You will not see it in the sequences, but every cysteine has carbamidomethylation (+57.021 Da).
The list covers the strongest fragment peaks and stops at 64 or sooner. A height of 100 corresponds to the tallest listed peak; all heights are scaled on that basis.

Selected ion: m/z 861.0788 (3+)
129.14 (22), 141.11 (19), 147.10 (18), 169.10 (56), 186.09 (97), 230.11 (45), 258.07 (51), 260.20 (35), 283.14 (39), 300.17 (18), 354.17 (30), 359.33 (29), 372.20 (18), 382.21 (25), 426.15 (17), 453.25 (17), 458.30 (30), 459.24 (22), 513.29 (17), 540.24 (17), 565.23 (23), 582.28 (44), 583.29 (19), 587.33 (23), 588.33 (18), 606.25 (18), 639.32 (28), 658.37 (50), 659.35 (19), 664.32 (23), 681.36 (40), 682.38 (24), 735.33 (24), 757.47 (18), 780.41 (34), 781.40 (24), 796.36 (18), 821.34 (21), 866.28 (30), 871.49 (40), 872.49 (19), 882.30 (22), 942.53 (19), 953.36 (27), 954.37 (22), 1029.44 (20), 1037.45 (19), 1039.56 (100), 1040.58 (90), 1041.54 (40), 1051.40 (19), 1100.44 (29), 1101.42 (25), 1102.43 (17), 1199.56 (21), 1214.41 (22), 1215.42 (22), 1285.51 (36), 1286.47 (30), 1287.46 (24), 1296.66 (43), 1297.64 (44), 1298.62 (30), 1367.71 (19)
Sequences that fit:
- GQFSMEFSHYAPCPANVAEVVIK [0.99]
Modified residues: only the fixed ones; Formula: C116H173N29O34S2; Mass error: +0.2 ppm; Matched intensity: 41%; Bond coverage: 15 of 22; From protein: Elongation factor G 2 (fusA2, Q10W80); Position in protein: 664-686; Species: Trichodesmium erythraeum
Labelled peaks: y10 = 1039.56; b2 = 186.09; y6 = 658.37; y4(2+) = 230.11; y12 = 1296.66; y8 = 871.49; b11 = 1285.51; y2 = 260.20; y4 = 458.30; b11 iso1 = 1286.47; y3 = 359.33; b17-18(2+) = 953.36; y5 = 587.33; y1-18 = 129.14; b10 = 1214.41; y11 = 1199.56; y8 iso1 = 872.49; y6 iso1 = 659.35; y9 = 942.53; y13 = 1367.71; b9 = 1051.40; y1 = 147.10; y7 = 757.47

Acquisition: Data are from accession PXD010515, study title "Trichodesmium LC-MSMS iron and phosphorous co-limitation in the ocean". The sample material stems from Trichodesmium erythraeum IMS101. The proteins underwent trypsin digestion. Run on Orbitrap Fusion. Fragments were measured at unit resolution, so match them within 0.5 m/z.